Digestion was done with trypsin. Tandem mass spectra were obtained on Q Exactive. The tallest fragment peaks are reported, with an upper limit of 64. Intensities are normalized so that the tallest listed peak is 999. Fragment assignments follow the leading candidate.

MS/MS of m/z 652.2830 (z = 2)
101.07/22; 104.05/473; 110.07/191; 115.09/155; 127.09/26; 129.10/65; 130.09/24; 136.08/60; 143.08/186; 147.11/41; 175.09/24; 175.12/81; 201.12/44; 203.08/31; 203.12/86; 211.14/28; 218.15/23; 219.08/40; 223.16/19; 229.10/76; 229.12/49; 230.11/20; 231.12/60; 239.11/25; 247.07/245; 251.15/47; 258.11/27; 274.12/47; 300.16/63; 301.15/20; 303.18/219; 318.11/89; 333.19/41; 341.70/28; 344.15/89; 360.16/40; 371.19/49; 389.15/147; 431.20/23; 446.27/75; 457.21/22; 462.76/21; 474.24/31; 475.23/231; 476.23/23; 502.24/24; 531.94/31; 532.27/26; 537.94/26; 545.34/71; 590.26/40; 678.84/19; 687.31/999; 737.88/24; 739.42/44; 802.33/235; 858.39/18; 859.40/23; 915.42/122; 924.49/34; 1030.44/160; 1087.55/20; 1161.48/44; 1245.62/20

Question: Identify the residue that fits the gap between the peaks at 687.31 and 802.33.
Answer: The spacing of 115.02 matches aspartate (D), whose residue mass is 115.03.

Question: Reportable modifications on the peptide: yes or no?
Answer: Modifications to report: none.

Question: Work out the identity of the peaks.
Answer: y1 = 175.12 | y3 = 303.18 | y6 = 590.26 | y7 = 687.31 | y7^2+ = 344.15 | y8 = 802.33 | y9 = 915.42 | y10 = 1030.44 | y11 = 1161.48 | b2 = 143.08 | b3 = 274.12 | b4 = 389.15 | b5 = 502.24 | y5-H2O = 457.21 | a2 = 115.09 | a5 = 474.24 | AM-CO internal = 175.09 | DL-CO internal = 201.12 | AM internal = 203.08 | MD-CO internal = 219.08 | DL internal = 229.12 | MD internal = 247.07 | AMD internal = 318.11 | MDL internal = 360.16 | AMDL internal = 431.20 | imm. M = 104.05

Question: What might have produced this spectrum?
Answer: AAMDLDPDGDGAR
Probability correct: 99%

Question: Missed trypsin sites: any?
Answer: The peptide contains none.